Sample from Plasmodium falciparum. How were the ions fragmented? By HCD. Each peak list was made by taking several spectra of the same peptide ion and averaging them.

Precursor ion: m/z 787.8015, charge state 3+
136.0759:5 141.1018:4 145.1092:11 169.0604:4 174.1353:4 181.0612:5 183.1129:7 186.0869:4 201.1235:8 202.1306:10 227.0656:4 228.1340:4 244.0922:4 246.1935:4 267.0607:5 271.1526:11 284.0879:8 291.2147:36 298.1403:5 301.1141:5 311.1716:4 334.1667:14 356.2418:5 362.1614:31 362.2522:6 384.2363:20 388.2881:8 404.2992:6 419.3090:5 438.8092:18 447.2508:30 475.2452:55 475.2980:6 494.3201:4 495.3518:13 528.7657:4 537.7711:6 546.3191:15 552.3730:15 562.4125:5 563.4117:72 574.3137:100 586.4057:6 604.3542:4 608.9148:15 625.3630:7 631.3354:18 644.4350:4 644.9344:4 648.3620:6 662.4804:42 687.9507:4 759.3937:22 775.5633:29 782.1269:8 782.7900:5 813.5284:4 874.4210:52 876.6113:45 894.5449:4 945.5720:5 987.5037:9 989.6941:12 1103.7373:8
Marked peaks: 291.2147 = y1 +K[iTRAQ4plex], 563.4117 = y2 +K[iTRAQ4plex], 662.4804 = y3 +V, 775.5633 = y4 +L, 388.2881 = y4 2+, 876.6113 = y5 +T, 438.8092 = y5 2+, 989.6941 = y6 +L, 495.3518 = y6 2+, 1103.7373 = y7 +N, 552.3730 = y7 2+, 608.9148 = y8 2+ +L, 644.4350 = y9 2+ +A, 687.9507 = y10 2+ +S, 894.5449 = y14 2+, 202.1306 = b1 +[iTRAQ4plex]-G, 362.1614 = b2 +C[Carbamidomethyl], 475.2452 = b3 +I, 574.3137 = b4 +V, 631.3354 = b5 +G, 759.3937 = b6 +Q, 874.4210 = b7 +D, 987.5037 = b8 +L, 174.1353 = a1, 334.1667 = a2, 447.2508 = a3, 546.3191 = a4, 782.1269 = precursor-NH3 3+, 183.1129 = int(LS-H2O), 186.0869 = int(GQ), 201.1235 = int(LS), 228.1340 = int(LN), 244.0922 = int(QD), 301.1141 = int(GQD), 586.4057 = int(TLVK[iTRAQ4plex]), 145.1092 = intact tag, 644.9344 = y9 2+ 13C
ID: [iTRAQ4plex]-GC[Carbamidomethyl]IVGQDLSALNLTLVK[iTRAQ4plex]K[iTRAQ4plex]
How sure: secure
Monoisotopic mass: 2360.3827 Da
Explained intensity: 83%
Cleavages seen: 17 of 17
Residues whose order the peaks leave open: none